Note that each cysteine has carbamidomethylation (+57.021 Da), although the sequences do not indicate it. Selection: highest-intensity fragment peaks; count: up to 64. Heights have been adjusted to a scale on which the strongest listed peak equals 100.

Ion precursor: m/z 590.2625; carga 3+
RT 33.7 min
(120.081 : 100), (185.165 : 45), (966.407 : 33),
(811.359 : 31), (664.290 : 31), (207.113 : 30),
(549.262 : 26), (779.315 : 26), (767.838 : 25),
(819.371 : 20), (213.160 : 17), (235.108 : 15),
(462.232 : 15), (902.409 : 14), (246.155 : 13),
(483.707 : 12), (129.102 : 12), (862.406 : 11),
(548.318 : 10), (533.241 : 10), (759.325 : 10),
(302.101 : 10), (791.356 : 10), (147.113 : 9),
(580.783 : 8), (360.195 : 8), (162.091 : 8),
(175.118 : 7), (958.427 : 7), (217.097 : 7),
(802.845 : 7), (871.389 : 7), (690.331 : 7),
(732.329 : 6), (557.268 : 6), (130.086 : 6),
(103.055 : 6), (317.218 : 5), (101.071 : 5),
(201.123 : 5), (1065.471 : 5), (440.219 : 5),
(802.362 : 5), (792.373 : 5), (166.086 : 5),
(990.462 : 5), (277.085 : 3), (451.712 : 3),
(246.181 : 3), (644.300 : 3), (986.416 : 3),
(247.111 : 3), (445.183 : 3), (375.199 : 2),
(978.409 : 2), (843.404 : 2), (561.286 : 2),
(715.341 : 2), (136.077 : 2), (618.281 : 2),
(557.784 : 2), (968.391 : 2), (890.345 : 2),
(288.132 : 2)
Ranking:
1) FSADRVDAQDN(deam)SSEAR - 0.99
Mods: deamidation on N11 | Molecular formula: C70H109N23O31 | Precursor error: -0.2 ppm | Matched intensity: 53% | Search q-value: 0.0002 | Protein match: Vesicle-associated protein 1-2 (PVA12, Q9SHC8) | Protein positions: 163-178 | Protein's organism: Arabidopsis thaliana
Peaks accounted for:
(120.081 : 100) <Imm-F>, (185.165 : 45) <unassigned>, (966.407 : 33) <unassigned>,
(811.359 : 31) <y15^2>, (664.290 : 31) <y6>, (207.113 : 30) <a2>,
(549.262 : 26) <y5>, (779.315 : 26) <y7>, (767.838 : 25) <y14^2>,
(819.371 : 20) <unassigned>, (213.160 : 17) <unassigned>, (235.108 : 15) <b2>,
(462.232 : 15) <y4>, (902.409 : 14) <unassigned>, (246.155 : 13) <y2>,
(483.707 : 12) <unassigned>, (129.102 : 12) <unassigned>, (862.406 : 11) <b8>,
(548.318 : 10) <unassigned>, (533.241 : 10) <unassigned>, (759.325 : 10) <y14-NH3^2>,
(302.101 : 10) <unassigned>, (791.356 : 10) <unassigned>, (147.113 : 9) <unassigned>,
(580.783 : 8) <unassigned>, (360.195 : 8) <unassigned>, (162.091 : 8) <unassigned>,
(175.118 : 7) <y1>, (958.427 : 7) <unassigned>, (217.097 : 7) <b2-H2O>,
(802.845 : 7) <y15-NH3^2>, (871.389 : 7) <unassigned>, (690.331 : 7) <unassigned>,
(732.329 : 6) <y13^2>, (557.268 : 6) <unassigned>, (130.086 : 6) <unassigned>,
(103.055 : 6) <unassigned>, (317.218 : 5) <unassigned>, (101.071 : 5) <Imm-Q>,
(201.123 : 5) <unassigned>, (1065.471 : 5) <unassigned>, (440.219 : 5) <unassigned>,
(802.362 : 5) <unassigned>, (792.373 : 5) <unassigned>, (166.086 : 5) <unassigned>,
(990.462 : 5) <b9>, (277.085 : 3) <unassigned>, (451.712 : 3) <unassigned>,
(246.181 : 3) <unassigned>, (644.300 : 3) <unassigned>, (986.416 : 3) <unassigned>,
(247.111 : 3) <unassigned>, (445.183 : 3) <y8-H2O^2>, (375.199 : 2) <y3>,
(978.409 : 2) <y9>, (843.404 : 2) <unassigned>, (561.286 : 2) <unassigned>,
(715.341 : 2) <unassigned>, (136.077 : 2) <unassigned>, (618.281 : 2) <unassigned>,
(557.784 : 2) <unassigned>, (968.391 : 2) <unassigned>, (890.345 : 2) <y8-NH3>,
(288.132 : 2) <b3-H2O>

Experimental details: Sample: Arabidopsis thaliana. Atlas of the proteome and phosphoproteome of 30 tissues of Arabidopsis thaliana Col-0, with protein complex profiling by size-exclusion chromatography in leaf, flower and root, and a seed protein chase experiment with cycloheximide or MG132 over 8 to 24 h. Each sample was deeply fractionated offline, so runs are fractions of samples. Sample conditions: strain: Columbia-0; genotype: wild type. Enzymatic digestion was performed using trypsin. Acquired on Q Exactive HF with HCD.